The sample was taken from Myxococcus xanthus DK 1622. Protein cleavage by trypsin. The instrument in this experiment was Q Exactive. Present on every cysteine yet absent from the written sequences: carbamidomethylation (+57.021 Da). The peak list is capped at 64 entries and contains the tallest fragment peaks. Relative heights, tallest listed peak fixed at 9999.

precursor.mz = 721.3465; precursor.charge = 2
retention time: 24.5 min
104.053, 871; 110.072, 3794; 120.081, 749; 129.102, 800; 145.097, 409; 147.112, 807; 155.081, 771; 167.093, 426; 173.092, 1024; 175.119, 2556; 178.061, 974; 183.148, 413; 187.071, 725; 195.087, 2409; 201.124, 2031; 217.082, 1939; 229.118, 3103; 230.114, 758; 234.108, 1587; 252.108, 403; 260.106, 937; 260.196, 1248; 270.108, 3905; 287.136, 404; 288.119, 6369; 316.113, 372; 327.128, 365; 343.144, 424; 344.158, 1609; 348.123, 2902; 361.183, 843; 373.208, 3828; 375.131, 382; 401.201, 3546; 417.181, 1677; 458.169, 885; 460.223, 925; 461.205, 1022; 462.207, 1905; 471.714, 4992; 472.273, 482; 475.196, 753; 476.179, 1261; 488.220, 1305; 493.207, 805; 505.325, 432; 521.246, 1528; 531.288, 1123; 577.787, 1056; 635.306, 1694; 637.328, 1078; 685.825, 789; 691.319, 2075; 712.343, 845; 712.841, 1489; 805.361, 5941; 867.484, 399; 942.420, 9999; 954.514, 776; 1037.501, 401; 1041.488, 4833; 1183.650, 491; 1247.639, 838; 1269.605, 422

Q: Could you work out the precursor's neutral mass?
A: Using (m/z − 1.00728) × 2, the mass is 1440.678 Da.

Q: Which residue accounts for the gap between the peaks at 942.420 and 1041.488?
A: A gap of 99.068 fits valine (V), residue mass 99.068.

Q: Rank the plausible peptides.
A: ATDIVHNCGLGER
Confidence: 99%

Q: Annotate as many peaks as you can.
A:
imm. H	110.072
a2	145.097
b2-H2O	155.081
b2	173.092
y1	175.119
GE internal	187.071
DI-CO internal	201.124
TD internal	217.082
DI internal	229.118
HN internal	252.108
b3-H2O	270.108
y2-NH3	287.136
b3	288.119
y3-NH3	344.158
y3	361.183
a4	373.208
b4	401.201
y8++	471.714
y9++	521.246
y5	531.288
y10++	577.787
y11++	635.306
b6	637.328
y12++	685.825
y6	691.319
p-H2O++	712.343
y7	805.361
y8	942.420
y9	1041.488
y11	1269.605

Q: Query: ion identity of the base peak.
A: The m/z 942.420 peak is y8, meaning the last 8 residues (HNCGLGER), charge 1+.

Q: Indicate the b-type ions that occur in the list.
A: b2, b3, b4 and b6.